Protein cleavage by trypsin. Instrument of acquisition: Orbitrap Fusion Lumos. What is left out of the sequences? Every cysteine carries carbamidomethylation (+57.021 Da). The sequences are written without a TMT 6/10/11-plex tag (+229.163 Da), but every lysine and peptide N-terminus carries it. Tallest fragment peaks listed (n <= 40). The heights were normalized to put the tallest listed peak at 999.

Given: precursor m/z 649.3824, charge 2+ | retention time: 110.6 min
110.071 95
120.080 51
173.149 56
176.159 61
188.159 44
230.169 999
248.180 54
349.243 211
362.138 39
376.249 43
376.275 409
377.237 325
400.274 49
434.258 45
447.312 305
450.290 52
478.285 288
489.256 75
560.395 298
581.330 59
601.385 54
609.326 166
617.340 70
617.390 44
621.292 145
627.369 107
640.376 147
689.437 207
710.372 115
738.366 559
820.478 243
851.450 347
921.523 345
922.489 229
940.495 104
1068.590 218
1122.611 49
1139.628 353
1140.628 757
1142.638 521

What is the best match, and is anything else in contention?
  FTMELAK (99%)

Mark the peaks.
m/z 230.169: whole tag
m/z 738.366: b4
m/z 376.275: y1
m/z 851.450: b5
m/z 921.523: y6
m/z 377.237: b1
m/z 447.312: y2
m/z 560.395: y3
m/z 478.285: b2
m/z 820.478: y5
m/z 922.489: b6
m/z 349.243: a1
m/z 689.437: y4
m/z 609.326: b3
m/z 640.376: prec-H2O++
m/z 710.372: a4
m/z 581.330: a3
m/z 450.290: a2
m/z 120.080: Imm-F
m/z 362.138: TME internal

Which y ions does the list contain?
y1, y2, y3, y4, y5 and y6.

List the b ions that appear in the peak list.
b1, b2, b3, b4, b5 and b6.

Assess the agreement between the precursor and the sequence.
The error is -1.1 ppm, given a calculated m/z of 649.3831.

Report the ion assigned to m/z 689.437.
Ion: y4. m/z: 689.437. Corresponds to the last 4 residues (ELAK), charge 1+.